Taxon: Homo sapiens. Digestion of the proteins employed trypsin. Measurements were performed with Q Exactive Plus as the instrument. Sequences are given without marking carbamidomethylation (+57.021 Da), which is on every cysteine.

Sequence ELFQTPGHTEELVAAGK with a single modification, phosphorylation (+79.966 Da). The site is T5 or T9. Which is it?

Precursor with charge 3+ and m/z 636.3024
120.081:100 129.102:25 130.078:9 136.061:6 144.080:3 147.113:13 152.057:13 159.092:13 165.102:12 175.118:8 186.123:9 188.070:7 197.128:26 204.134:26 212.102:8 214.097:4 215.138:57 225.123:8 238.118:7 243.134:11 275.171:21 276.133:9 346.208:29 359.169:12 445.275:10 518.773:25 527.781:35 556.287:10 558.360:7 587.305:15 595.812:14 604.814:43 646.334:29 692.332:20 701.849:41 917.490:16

The signal assigned to y10++ at 527.781, y12++ at 604.814 and y9 at 917.490 is compatible with T5 and not with T9. Answer: T5 (ELFQT(ph)PGHTEELVAAGK).

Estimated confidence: 99%
Assignments: imm(F) 120.081, a2 215.138, y12++ 604.814, y10++ 527.781, y4 346.208, y13-H3PO4++ 646.334, y2 204.134, y1-H2O 129.102, y10-H2O++ 518.773, y3 275.171, y9 917.490, y12-H2O++ 595.812, y1 147.113, b2 243.134, y5 445.275, y11++ 556.287, int FQ 276.133, y2-H2O 186.123, b2-H2O 225.123, y6 558.360